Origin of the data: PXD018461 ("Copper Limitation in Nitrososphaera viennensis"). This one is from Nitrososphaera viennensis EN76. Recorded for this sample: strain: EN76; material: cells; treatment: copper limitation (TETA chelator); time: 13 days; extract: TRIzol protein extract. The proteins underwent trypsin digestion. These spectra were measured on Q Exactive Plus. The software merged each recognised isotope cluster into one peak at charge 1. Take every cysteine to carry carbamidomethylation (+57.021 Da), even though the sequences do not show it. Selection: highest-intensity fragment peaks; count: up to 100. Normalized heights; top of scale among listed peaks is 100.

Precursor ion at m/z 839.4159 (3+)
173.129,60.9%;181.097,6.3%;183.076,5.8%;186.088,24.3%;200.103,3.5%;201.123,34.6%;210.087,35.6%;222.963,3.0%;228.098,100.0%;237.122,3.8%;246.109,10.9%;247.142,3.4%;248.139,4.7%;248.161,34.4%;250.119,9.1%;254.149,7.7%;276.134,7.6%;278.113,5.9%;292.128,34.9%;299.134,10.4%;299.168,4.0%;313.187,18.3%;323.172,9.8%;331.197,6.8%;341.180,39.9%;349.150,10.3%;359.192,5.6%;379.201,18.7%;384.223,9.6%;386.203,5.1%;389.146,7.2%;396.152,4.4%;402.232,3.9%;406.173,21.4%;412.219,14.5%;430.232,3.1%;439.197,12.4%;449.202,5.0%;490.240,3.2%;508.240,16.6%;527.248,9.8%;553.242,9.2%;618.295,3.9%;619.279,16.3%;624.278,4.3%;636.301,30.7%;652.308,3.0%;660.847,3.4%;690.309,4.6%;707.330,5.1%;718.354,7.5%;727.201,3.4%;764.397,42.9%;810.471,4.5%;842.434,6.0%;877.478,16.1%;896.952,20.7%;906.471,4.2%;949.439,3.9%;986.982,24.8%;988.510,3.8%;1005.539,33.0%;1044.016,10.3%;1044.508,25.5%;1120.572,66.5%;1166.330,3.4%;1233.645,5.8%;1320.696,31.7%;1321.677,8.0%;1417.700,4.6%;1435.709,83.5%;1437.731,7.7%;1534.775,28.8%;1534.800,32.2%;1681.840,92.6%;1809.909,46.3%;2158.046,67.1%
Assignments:
- 248.161: y2
- 379.201: y3
- 508.240: y4
- 636.301: y5
- 764.397: y6
- 877.478: y7
- 1005.539: y8
- 1120.572: y9
- 1233.645: y10
- 1320.696: y11
- 660.847: y11^2
- 1435.709: y12
- 718.354: y12^2
- 1534.775: y13
- 1681.840: y14
- 1809.909: y15
- 986.982: y16^2
- 1044.016: y17^2
- 2158.046: y18
- 246.109: b3
- 359.192: b4
- 430.232: b5
- 707.330: b7
- 181.097: y3-H2O^2
- 490.240: y4-H2O
- 618.295: y5-H2O
- 619.279: y5-NH3
- 988.510: y8-NH3
- 1417.700: y12-H2O
- 896.952: y15-NH3^2
- 228.098: b3-H2O
- 341.180: b4-H2O
- 412.219: b5-H2O
- 527.248: b6-NH3
- 690.309: b7-NH3
- 331.197: a4
- 402.232: a5
- 173.129: internal-SL-CO
- 186.088: internal-AN
- 201.123: internal-SL
- 247.142: internal-FV
- 248.139: internal-QF-CO
- 250.119: internal-NY-CO
- 276.134: internal-QF
- 278.113: internal-NY
- 292.128: internal-YQ
- 349.150: internal-ANY
- 386.203: internal-KQE
- 389.146: internal-QEM
- 406.173: internal-NYQ
- 439.197: internal-YQF
- 449.202: internal-FVDS
- 553.242: internal-NYQF
Best candidate: GTSLANYQFVDSIDQLKQEMTK
Assignment confidence: 99%
PTMs: none; Formula: C109H174N28O38S; Intensity explained: 84%; Protein's organism: Nitrososphaera viennensis; Observed mass: 2515.226 Da; Stretches of unproven order: G1-S3, T21-K22